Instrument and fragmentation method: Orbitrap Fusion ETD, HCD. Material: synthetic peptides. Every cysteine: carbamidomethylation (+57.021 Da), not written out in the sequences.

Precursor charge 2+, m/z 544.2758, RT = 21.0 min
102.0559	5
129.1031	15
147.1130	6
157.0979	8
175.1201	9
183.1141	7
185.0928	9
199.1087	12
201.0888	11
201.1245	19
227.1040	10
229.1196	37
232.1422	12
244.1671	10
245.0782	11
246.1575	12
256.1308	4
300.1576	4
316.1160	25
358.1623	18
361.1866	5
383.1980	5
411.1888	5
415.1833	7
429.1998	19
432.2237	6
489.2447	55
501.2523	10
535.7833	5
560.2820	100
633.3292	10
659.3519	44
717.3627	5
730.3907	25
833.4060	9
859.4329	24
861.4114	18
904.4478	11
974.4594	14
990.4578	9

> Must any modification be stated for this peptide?
No, there is none to report.

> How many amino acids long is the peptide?
11 residues.

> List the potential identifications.
LDEAVAGAEGR (confidence 0.99)

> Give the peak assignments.
102.0559 immonium E
175.1201 y1
201.0888 internal EA
201.1245 a2
229.1196 b2
232.1422 y2
245.0782 internal DE
300.1576 internal EAV
316.1160 internal DEA
358.1623 b3
361.1866 y3
411.1888 b4-H2O
415.1833 internal DEAV
429.1998 b4
432.2237 y4
489.2447 y5
560.2820 y6
659.3519 y7
730.3907 y8
859.4329 y9
974.4594 y10

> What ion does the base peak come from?
m/z 560.2820 is assigned as y6, that is, the last 6 residues (AGAEGR), charge 1+.

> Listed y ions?
y1, y2, y3, y4, y5, y6, y7, y8, y9 and y10.

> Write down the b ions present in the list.
b2, b3 and b4.